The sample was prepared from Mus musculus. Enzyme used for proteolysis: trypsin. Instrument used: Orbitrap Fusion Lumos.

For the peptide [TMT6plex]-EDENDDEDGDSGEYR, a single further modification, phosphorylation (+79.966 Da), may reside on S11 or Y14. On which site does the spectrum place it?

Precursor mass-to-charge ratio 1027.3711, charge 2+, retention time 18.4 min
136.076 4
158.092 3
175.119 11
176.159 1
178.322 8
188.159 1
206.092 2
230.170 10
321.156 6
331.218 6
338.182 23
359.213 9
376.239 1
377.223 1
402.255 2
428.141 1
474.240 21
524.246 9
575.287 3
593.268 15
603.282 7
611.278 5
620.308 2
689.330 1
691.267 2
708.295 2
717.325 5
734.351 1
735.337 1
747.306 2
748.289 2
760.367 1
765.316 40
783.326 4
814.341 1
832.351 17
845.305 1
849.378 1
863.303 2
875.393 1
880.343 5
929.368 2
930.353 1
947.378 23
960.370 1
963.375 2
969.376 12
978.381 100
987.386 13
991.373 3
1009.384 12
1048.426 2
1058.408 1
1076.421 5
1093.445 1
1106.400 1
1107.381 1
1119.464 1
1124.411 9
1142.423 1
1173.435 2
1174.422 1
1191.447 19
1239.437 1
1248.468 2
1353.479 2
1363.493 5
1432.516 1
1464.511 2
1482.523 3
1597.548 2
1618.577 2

The answer is S11, corresponding to [TMT6plex]-EDENDDEDGDS[Phospho]GEYR. y2 at 338.182 and y4 at 524.246 can be matched with the modification on S11, but not with it on Y14.

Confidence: very strong
Explained peaks: y1 (175.119), y2 (338.182), y4 (524.246), b1 (359.213), b2 (474.240), b3 (603.282), b4 (717.325), b5 (832.351), b6 (947.378), b7 (1076.421), b8 (1191.447), b9 (1248.468), b10 (1363.493), y1-NH3 (158.092), y2-NH3 (321.156), y5-H3PO4 (593.268), y6-H3PO4 (708.295), y7-H3PO4 (765.316), y8-H3PO4 (880.343), y9-H3PO4 (1009.384), y10-H3PO4 (1124.411), y11-H3PO4 (1239.437), y12-H3PO4 (1353.479), y13-H3PO4 (1482.523), y14-H3PO4 (1597.548), b5-H2O (814.341), b6-H2O (929.368), b6-NH3 (930.353), b7-H2O (1058.408), b8-H2O (1173.435), b8-NH3 (1174.422), b11-H3PO4 (1432.516), b13-H3PO4 (1618.577), a1 (331.218), a3 (575.287), a4 (689.330), a7 (1048.426), precursor-H3PO4++ (978.381), immonium Y (136.076), cleaved tag (230.170)